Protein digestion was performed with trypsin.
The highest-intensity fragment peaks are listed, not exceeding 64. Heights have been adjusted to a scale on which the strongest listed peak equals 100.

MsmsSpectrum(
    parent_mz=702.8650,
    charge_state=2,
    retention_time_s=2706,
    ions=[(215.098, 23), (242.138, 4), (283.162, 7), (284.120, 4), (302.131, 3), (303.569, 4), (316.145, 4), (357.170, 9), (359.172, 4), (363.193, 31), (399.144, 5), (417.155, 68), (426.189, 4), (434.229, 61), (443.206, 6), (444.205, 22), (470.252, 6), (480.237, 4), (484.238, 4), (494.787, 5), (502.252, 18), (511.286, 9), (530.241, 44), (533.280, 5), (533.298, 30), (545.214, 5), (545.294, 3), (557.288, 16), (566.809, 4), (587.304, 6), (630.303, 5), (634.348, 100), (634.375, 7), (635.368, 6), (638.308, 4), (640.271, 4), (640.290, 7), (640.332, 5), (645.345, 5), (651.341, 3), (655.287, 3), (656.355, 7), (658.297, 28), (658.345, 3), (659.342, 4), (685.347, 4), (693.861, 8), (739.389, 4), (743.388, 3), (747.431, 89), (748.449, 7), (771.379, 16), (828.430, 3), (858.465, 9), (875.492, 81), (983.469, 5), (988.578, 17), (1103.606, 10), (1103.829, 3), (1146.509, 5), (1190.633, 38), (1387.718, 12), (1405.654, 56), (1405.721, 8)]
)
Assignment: DVSDLQLTVASTR (confidence 99%)
PTMs: none
Precursor error: -7.2 ppm
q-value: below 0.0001
Neutral mass: 1403.715 Da
Stretches of unproven order: S11-R13
Labelled peaks:
  215.10 b2
  284.12 b3-H2O
  302.13 b3
  316.15 int SDL
  357.17 int DLQ
  363.19 y3
  399.14 b4-H2O
  417.16 b4
  434.23 y4
  444.21 int SDLQ
  470.25 int DLQL
  494.79 y9^2
  530.24 b5
  533.30 y5
  587.30 y11-NH3^2
  630.30 a6
  634.35 y6
  640.29 b6-H2O
  645.35 y12^2
  658.30 b6
  693.86 prec-H2O^2
  743.39 a7
  747.43 y7
  771.38 b7
  858.47 y8-NH3
  875.49 y8
  988.58 y9
  1103.61 y10
  1190.63 y11